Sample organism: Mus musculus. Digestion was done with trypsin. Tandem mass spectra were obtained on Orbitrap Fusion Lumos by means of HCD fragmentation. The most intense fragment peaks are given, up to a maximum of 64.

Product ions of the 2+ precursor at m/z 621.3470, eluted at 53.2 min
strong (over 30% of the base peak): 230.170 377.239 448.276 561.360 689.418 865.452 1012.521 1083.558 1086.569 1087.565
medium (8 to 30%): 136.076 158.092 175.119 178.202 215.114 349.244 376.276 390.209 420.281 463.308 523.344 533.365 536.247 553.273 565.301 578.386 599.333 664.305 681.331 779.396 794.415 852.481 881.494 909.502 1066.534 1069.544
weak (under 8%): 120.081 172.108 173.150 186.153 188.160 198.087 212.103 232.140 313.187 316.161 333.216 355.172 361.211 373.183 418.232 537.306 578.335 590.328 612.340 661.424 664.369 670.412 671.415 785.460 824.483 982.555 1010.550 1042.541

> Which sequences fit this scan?
- (tmt)-FAIQYGTGR	99%

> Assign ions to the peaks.
175.119 y1, 232.140 y2, 390.209 y4, 553.273 y5, 681.331 y6, 794.415 y7, 865.452 y8, 377.239 b1, 448.276 b2, 561.360 b3, 689.418 b4, 852.481 b5, 909.502 b6, 1010.550 b7, 158.092 y1-NH3, 215.114 y2-NH3, 316.161 y3-NH3, 373.183 y4-NH3, 536.247 y5-NH3, 664.305 y6-NH3, 349.244 a1, 420.281 a2, 533.365 a3, 661.424 a4, 824.483 a5, 982.555 a7, 612.340 precursor-H2O(2+), 313.187 int(AIQ), 120.081 immonium F, 136.076 immonium Y, 230.170 whole tag
Probable co-eluting peptide: (tmt)-MGFVDSK(tmt)/2 at m/z 621.35, with 376.276 y1, 418.232 b2, 463.308 y2, 565.301 b3, 578.335 y3, 664.369 b4, 779.396 b5, 881.494 y6